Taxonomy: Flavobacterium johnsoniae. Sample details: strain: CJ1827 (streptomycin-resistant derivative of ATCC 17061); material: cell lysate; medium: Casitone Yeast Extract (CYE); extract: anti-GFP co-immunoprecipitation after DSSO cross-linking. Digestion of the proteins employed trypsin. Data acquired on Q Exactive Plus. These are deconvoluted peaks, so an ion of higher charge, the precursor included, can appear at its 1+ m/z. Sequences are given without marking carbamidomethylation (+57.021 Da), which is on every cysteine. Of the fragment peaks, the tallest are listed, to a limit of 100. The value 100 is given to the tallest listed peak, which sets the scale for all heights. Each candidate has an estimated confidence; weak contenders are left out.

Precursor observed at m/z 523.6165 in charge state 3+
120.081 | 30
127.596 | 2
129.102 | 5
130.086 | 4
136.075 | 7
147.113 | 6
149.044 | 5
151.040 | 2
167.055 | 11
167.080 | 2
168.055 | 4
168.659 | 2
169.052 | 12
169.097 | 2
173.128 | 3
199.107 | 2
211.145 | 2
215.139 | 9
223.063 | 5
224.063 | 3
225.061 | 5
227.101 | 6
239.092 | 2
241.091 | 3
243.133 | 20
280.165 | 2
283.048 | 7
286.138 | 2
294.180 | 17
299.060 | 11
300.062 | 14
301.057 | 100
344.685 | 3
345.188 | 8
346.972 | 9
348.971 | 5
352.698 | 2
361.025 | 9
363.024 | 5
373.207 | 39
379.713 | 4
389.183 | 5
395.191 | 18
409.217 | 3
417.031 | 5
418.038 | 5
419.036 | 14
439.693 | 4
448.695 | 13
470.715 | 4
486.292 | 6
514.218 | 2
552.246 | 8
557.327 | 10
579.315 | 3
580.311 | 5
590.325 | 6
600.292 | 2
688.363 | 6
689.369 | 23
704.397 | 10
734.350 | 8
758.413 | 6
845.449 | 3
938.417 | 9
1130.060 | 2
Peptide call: IPAGYYSLFAIPEK, high, 90%
Mods: none
Formula: C77H113N15O20
Theoretical neutral mass: 1567.8286 Da
Precursor error: -0.6 ppm
Matched intensity: 25%
Bond coverage: 6 of 13
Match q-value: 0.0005
Protein: DUF2911 domain-containing protein (Fjoh_4199, A5FC63)
Location: 103-116
Organism: Flavobacterium johnsoniae
Observed mass: 1567.828 Da
What each peak is: {"120.081": "imm F", "129.102": "y_1-H2O", "130.086": "y_1-NH3", "136.075": "imm Y", "147.113": "y_1", "211.145": "b_2", "352.698": "y_6²⁺", "373.207": "y_3", "389.183": "int PAGY", "486.292": "y_4", "552.246": "int PAGYY", "557.327": "y_5", "704.397": "y_6", "734.350": "b_7-H2O"}